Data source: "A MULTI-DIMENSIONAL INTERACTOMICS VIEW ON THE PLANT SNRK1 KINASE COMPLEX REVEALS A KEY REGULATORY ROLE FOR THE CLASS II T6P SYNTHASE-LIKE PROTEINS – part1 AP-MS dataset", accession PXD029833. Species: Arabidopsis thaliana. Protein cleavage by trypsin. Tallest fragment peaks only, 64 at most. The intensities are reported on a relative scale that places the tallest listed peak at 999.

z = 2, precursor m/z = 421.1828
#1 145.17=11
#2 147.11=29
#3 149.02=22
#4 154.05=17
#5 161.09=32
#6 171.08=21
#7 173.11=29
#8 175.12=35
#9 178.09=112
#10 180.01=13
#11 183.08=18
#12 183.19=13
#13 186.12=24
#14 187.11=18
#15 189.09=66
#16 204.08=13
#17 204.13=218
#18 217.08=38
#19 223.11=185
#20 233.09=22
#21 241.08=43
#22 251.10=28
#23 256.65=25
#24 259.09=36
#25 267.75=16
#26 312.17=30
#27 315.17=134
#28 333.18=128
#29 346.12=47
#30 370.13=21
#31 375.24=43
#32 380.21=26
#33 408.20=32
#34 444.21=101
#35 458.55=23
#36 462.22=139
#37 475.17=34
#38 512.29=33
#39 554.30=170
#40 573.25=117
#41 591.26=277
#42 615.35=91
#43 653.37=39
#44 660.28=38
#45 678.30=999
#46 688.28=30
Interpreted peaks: 147.11 is y1 | 186.12 is y2-H2O | 187.11 is y2-NH3 | 189.09 is int. SE-CO | 204.13 is y2 | 217.08 is int. SE | 223.11 is a2 | 233.09 is b2-H2O | 241.08 is int. EE-H2O | 251.10 is b2 | 259.09 is int. EE | 315.17 is y3-H2O | 333.18 is y3 | 346.12 is int. SEE | 444.21 is y4-H2O | 462.22 is y4 | 475.17 is int. SEEE | 573.25 is y5-H2O | 591.26 is y5 | 660.28 is y6-H2O | 678.30 is y6
Interpretation: YSEEEGK
ID confidence: confident, 99%
PTMs: none; Calculated monoisotopic mass: 840.3501 Da; Precursor mass error: +1.1 ppm; Intensity explained: 75%; Cleavages seen: 6 of 6; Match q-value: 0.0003; Taxon: Arabidopsis thaliana; Order not shown by the fragments: none